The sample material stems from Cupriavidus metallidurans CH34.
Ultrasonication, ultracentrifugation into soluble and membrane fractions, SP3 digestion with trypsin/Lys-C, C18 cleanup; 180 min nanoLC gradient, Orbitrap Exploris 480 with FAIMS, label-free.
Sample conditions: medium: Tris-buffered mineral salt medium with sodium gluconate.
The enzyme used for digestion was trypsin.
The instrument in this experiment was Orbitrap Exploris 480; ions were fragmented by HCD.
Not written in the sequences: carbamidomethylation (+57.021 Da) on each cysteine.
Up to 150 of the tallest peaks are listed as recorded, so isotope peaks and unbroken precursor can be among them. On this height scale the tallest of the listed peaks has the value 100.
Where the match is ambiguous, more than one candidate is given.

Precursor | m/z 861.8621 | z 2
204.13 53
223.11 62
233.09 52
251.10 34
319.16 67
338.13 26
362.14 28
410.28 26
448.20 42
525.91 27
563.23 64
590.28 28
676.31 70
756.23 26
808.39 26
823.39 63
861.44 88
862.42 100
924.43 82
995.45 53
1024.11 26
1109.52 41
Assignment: YSESM(ox)NATFLDEN(deam)GK
Confidence in the match: 0.99
Modified residues: oxidation on M5 and deamidation on N13 | Formula: C72H107N17O30S | Protein: Proline--tRNA ligase (proS, Q1LIQ4) | Residues: 422-436 | Observed mass: 1721.710 Da
Interpreted peaks: 924.43 = y8, 676.31 = y6, 319.16 = y3, 563.23 = y5, 823.39 = y7, 223.11 = a2, 204.13 = y2, 233.09 = b2-H2O, 448.20 = y4, 1109.52 = y10, 251.10 = b2, 362.14 = b3-H2O